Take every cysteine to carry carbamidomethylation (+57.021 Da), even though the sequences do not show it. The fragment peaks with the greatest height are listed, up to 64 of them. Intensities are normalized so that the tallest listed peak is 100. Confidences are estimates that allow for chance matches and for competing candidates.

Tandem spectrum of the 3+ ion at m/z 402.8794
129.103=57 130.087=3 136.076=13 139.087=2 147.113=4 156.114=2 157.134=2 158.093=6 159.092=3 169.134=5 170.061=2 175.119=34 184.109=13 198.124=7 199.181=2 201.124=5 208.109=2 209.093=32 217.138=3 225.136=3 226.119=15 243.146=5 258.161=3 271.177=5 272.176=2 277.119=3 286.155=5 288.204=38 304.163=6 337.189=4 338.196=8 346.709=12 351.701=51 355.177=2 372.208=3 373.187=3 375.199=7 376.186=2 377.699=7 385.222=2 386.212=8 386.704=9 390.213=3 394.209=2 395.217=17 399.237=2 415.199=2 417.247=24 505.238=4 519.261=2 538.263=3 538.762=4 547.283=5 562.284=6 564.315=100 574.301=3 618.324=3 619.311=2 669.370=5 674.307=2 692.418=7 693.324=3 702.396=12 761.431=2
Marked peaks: y_1 (175.119); Y immonium (136.076); y_3 (375.199); y_1-NH3 (158.093); y_2 (304.163); y_2-H2O (286.155); b_6 (669.370); y_9-NH3++ (538.762); y_4 (538.263); a_2 (199.181)
Match: LLRN[+0.9840]GNYAER [0.65]; else LLRNGN[+0.9840]YAER [0.10]
The peaks do not settle the modification site.
Precursor neutral mass: 1205.616 Da

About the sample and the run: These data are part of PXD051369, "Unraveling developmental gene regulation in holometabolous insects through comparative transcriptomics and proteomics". Sample origin: Bombyx mori. Sample details: material: whole animal; time: pupa, day 3 post-pupation; stage: pupa. Digestion: trypsin. Setup: Orbitrap Exploris 480, HCD.